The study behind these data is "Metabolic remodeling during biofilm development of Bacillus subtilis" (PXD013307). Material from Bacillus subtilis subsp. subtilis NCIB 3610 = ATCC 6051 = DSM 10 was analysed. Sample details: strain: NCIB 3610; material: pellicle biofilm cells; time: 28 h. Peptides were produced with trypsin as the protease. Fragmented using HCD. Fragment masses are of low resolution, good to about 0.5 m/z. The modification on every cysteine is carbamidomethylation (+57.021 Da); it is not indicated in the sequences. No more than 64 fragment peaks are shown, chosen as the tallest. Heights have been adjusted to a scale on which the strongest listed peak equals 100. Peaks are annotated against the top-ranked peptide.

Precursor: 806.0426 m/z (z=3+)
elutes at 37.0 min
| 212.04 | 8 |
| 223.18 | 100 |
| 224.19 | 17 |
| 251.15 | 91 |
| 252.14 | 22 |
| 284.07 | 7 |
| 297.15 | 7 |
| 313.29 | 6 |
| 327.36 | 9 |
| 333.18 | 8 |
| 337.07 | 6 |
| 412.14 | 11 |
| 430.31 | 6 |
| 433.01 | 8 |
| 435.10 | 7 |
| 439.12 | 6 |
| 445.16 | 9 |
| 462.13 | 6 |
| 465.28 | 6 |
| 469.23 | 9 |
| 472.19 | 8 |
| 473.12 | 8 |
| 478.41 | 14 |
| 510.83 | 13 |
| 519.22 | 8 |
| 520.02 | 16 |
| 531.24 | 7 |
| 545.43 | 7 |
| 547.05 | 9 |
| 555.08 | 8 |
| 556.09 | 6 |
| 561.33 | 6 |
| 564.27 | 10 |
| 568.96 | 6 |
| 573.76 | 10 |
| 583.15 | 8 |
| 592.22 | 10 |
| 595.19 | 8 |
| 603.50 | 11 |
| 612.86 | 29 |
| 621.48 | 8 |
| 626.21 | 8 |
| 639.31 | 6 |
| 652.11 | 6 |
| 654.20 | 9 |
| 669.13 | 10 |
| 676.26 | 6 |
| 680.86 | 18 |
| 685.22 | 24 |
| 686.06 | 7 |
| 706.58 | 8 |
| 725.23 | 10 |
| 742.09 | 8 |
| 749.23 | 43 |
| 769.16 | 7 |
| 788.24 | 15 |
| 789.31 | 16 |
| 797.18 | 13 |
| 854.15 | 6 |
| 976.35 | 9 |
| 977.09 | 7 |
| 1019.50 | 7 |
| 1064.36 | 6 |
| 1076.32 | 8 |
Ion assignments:
212.04	y3 2+
652.11	y5
749.23	y6
976.35	y8
680.86	y12 2+
555.08	b5
654.20	b6
725.23	b7
854.15	b8
478.41	b9 2+
612.86	b12-H2O 2+
Best match: CAADHVAETTVSVVNLPNDEM[Oxidation]K
Confidence in the match: 0.99
Modifications: oxidation on M21
Mass error: +0.6 ppm
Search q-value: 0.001
From protein: Ribonuclease Y (rny, O31774)
Position in protein: 201-222
Species: Bacillus subtilis